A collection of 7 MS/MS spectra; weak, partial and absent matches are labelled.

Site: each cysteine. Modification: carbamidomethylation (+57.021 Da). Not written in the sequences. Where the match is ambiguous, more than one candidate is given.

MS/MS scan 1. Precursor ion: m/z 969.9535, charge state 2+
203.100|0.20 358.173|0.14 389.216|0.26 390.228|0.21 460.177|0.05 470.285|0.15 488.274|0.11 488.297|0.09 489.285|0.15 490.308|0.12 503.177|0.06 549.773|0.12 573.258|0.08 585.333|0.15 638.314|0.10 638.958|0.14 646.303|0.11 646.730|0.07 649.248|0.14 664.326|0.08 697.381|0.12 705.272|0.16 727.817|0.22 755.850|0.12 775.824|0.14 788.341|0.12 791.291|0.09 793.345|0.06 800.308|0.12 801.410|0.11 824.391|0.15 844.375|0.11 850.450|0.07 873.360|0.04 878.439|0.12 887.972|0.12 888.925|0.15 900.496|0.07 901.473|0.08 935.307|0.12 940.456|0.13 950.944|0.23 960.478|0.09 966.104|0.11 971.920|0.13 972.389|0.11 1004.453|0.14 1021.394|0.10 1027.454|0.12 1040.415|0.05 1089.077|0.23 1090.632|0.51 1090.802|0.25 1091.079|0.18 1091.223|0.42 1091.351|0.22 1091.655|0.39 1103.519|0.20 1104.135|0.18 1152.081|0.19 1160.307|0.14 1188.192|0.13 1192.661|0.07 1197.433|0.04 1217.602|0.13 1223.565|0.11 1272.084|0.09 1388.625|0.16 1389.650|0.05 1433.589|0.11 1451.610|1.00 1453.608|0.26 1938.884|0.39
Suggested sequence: IFQVPSEVMDDVM[+15.9949]QER (0.85); IFQVPSEVM[+15.9949]DDVMQER (0.05)
Labelled peaks, assuming the first: 1451.610 -> y_12, 1938.884 -> precursor, 389.216 -> b_3, 585.333 -> b_5, 844.375 -> y_7-CH4SO, 1433.589 -> y_12-H2O, 801.410 -> b_7, 1021.394 -> y_8-H2O, 793.345 -> y_6

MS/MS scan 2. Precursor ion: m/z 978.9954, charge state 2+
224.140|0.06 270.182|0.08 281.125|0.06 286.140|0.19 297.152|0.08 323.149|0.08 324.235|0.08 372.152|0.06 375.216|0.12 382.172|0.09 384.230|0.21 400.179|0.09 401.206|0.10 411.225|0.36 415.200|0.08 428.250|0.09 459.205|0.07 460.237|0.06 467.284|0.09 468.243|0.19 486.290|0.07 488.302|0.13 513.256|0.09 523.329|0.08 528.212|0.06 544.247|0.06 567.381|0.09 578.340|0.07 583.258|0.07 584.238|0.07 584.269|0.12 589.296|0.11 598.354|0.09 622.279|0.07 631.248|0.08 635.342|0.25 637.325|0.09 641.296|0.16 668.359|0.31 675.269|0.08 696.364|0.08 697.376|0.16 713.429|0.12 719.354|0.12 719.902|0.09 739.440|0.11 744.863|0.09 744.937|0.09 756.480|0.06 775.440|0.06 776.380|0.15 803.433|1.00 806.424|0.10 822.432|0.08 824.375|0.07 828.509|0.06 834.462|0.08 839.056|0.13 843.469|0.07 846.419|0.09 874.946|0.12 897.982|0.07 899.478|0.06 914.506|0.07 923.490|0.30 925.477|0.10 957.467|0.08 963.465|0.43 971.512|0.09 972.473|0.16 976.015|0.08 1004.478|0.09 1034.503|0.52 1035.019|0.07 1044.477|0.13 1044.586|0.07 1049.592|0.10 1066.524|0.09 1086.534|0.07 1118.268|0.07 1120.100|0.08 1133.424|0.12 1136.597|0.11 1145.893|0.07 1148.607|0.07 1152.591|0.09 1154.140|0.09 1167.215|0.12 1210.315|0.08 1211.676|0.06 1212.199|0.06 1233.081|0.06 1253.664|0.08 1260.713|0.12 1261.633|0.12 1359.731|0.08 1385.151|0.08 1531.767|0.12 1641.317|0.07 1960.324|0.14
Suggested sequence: [-17.0265]-QSVIGDINIACPAM[+15.9949]LDLK (0.90)
Labelled peaks: 803.433 -> y_7, 1034.503 -> y_9, 963.465 -> y_8, 411.225 -> b_4, 668.359 -> a_7, 923.490 -> b_9, 635.342 -> y_5, 468.243 -> b_5, 286.140 -> IGD internal, 488.302 -> y_4, 1261.633 -> y_11, 739.440 -> y_7-CH4SO, 270.182 -> VIG internal, 696.364 -> b_7, 459.205 -> NIAC internal, 544.247 -> PAM[+15.9949]LD internal

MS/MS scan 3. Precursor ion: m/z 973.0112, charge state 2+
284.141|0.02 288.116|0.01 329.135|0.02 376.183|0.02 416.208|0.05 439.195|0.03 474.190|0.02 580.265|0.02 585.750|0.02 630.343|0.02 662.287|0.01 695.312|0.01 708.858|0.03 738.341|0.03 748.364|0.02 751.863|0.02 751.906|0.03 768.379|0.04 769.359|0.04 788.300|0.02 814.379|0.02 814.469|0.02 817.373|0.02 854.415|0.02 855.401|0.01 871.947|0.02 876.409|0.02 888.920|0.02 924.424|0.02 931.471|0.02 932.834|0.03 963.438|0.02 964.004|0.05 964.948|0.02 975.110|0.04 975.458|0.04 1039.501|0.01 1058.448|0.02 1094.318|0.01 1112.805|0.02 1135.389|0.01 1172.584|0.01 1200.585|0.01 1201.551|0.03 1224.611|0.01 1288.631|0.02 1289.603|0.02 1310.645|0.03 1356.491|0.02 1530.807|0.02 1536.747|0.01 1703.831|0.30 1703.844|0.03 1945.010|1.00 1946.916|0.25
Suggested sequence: KIPAPEHEIHYTLPDGK (0.90)
Labelled peaks: 1945.010 -> precursor, 416.208 -> y_4, 964.004 -> precursor-H2O++, 768.379 -> y_13++, 708.858 -> b_12++, 1703.844 -> y_15, 630.343 -> y_6, 1172.584 -> y_10

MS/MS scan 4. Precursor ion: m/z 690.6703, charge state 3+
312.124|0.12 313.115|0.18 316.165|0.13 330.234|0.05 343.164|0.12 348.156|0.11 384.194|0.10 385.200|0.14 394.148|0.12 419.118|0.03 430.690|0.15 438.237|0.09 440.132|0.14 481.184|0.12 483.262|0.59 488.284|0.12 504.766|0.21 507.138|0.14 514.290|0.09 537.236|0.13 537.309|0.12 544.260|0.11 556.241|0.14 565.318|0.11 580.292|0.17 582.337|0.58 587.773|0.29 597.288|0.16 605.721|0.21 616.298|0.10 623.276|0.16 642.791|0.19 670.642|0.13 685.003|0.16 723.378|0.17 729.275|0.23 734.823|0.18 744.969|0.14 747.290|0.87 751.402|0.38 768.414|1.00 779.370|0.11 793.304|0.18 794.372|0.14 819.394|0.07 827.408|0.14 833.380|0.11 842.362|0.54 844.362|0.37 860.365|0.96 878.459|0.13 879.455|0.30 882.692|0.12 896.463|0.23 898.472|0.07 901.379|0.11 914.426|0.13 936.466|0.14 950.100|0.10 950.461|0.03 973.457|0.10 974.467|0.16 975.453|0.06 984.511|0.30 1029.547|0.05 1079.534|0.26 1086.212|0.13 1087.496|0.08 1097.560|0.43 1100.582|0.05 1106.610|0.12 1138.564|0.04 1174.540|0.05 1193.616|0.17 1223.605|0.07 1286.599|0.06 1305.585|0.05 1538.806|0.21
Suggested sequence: no reliable match

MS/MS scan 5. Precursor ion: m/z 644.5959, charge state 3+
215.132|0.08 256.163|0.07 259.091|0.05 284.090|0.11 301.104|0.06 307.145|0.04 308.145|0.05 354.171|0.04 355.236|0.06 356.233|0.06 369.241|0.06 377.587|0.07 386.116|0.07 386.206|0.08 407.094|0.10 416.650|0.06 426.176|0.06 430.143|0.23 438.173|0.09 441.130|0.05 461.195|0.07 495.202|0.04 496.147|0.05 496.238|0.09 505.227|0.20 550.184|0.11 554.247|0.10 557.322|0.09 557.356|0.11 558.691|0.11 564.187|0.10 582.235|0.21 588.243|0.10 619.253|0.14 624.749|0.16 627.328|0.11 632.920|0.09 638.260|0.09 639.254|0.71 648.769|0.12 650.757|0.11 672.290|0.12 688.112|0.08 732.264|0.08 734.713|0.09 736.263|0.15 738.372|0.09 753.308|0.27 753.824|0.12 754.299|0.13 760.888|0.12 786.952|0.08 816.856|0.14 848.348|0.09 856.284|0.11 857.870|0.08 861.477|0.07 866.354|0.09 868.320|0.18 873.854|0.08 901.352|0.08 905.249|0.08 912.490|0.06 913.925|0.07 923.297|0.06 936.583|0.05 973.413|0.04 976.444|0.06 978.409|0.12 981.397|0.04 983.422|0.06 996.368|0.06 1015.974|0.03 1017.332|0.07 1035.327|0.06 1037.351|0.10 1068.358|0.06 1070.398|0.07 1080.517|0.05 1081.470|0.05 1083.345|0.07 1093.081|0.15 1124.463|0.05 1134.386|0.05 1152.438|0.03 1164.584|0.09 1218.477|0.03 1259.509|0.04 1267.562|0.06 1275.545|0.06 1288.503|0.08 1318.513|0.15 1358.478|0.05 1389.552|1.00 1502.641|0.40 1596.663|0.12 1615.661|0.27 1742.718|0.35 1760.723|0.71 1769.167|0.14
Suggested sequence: none found

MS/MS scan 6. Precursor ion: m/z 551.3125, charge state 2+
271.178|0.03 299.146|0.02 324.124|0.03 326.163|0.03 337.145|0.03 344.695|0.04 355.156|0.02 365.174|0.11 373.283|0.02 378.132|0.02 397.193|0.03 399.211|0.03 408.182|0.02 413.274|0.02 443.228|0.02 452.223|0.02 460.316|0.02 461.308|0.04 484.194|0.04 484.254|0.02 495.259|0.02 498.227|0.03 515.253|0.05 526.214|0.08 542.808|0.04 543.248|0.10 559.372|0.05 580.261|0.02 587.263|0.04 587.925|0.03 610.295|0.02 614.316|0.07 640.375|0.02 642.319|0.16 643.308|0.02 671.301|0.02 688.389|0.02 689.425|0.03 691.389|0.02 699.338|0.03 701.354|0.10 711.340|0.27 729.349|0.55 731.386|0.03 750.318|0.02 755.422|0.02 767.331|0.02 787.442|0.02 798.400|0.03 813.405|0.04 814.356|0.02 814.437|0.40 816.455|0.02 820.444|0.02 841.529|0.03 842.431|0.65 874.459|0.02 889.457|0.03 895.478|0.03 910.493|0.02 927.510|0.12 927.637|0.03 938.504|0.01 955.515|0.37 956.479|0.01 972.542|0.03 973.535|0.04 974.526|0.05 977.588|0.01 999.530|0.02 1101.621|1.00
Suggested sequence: REQEVSILK (0.65)
Labelled peaks: 1101.621 -> precursor, 842.431 -> b_7, 729.349 -> b_6, 814.437 -> a_7, 955.515 -> b_8, 711.340 -> b_6-H2O, 642.319 -> b_5, 927.510 -> y_8-H2O, 365.174 -> b_6++, 543.248 -> b_4, 701.354 -> a_6, 526.214 -> b_4-NH3, 559.372 -> y_5, 515.253 -> a_4, 542.808 -> precursor-NH3++, 373.283 -> y_3, 460.316 -> y_4, 413.274 -> VSIL internal, 938.504 -> b_8-NH3

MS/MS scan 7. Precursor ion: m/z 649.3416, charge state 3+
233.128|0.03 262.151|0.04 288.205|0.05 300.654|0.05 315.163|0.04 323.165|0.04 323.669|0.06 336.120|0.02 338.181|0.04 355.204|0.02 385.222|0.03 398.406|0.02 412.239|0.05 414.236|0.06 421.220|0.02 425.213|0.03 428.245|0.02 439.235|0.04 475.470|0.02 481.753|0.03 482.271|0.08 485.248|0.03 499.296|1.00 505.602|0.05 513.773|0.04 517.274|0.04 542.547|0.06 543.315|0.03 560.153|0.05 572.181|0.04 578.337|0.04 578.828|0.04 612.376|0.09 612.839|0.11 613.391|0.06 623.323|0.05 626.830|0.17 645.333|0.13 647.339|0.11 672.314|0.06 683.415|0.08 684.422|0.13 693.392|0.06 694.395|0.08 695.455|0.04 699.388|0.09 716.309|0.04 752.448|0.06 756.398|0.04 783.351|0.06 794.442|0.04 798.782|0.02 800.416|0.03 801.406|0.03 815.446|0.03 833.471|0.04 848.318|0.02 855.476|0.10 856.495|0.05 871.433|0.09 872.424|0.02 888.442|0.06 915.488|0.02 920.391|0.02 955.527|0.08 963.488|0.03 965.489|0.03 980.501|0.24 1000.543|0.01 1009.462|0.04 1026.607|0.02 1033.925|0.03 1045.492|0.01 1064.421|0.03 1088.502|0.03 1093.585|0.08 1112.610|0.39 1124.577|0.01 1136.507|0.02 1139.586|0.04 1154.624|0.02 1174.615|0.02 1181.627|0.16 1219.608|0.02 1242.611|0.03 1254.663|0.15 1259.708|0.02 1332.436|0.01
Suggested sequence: SLHTLFGDELCKVASLR (0.55)
Labelled peaks: 699.388 -> b_6, 871.433 -> b_8, 288.205 -> y_2, 439.235 -> b_4, 756.398 -> b_7, 338.181 -> b_3, 833.471 -> y_7, 815.446 -> y_7-H2O, 421.220 -> b_4-H2O

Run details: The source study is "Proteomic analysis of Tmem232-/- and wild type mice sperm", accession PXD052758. Species sampled: Mus musculus. Sperm lysed in 8 M urea with protease inhibitors, sonicated, BCA-quantified, trypsin-digested, TMT-labelled; UPLC coupled to timsTOF Pro; MaxQuant search against UniProt mouse. For digestion, trypsin was used. Instrument of acquisition: timsTOF Pro. Fragments with a clear isotope pattern were recalculated as singly charged ions.